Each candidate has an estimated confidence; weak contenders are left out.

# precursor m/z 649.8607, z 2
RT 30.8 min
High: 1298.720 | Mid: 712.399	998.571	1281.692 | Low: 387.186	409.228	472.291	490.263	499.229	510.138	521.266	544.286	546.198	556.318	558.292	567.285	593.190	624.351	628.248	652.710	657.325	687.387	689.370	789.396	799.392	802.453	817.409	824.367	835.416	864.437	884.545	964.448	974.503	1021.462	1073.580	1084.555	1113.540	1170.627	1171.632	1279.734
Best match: KPVFDVPLPMR
Match probability: 90%
Other candidates: none found
Formula: C61H99N15O14S | Error: -11.4 ppm | Intensity explained: 5% | Backbone bonds with an ion: 4 of 10 | Neutral mass: 1297.707 Da | Order not shown by the fragments: D5-R11
Matched peaks: {"y8": 974.503, "y9": 1073.580, "y10": 1170.627, "b4": 472.291}

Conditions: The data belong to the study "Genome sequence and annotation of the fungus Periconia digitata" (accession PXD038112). The sample material stems from Periconia digitata. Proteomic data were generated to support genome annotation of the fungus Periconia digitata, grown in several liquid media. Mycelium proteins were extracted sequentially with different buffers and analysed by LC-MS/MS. Recorded for this sample: strain: Y3 (CNCM I-4278); material: mycelium. Proteins were subjected to digestion with trypsin. Instrument of acquisition: timsTOF Pro.